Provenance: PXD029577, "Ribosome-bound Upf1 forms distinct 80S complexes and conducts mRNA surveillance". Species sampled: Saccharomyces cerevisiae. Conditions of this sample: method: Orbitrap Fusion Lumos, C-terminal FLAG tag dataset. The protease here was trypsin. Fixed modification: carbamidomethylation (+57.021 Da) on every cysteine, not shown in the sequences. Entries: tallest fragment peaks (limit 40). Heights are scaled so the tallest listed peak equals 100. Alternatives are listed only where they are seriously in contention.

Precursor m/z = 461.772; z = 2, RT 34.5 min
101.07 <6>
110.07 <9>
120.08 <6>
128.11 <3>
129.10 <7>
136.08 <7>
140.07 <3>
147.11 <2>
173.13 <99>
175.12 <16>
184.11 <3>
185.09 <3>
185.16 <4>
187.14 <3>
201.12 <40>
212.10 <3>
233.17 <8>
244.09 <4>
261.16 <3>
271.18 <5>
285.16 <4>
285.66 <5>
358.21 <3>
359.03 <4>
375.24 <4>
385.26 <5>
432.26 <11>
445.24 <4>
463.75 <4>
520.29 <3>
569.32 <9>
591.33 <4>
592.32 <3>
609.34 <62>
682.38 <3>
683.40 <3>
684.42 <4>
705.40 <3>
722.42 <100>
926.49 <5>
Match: TVIFSSIR
P(correct): 0.99
Mods: none | Chemical formula: C42H71N11O12 | Theoretical neutral mass: 921.5284 Da | Backbone bonds with an ion: 4 of 7 | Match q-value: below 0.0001 | Protein match: Antiviral helicase SKI2 (SKI2, P35207) | Location: 735-742 | Species: Saccharomyces cerevisiae | Observed mass: 921.529 Da | Residues the ladder does not order: T1-V2, F4-S5, S6-I7
Labelled peaks: y6 (722.42), a2 (173.13), y5 (609.34), b2 (201.12), y1 (175.12), internal IF-CO (233.17), immonium F (120.08), y2-NH3 (271.18), y4-NH3 (445.24), y5-H2O (591.33), y3 (375.24), y6-NH3 (705.40), internal IF (261.16), y3-NH3 (358.21), y5-NH3 (592.32)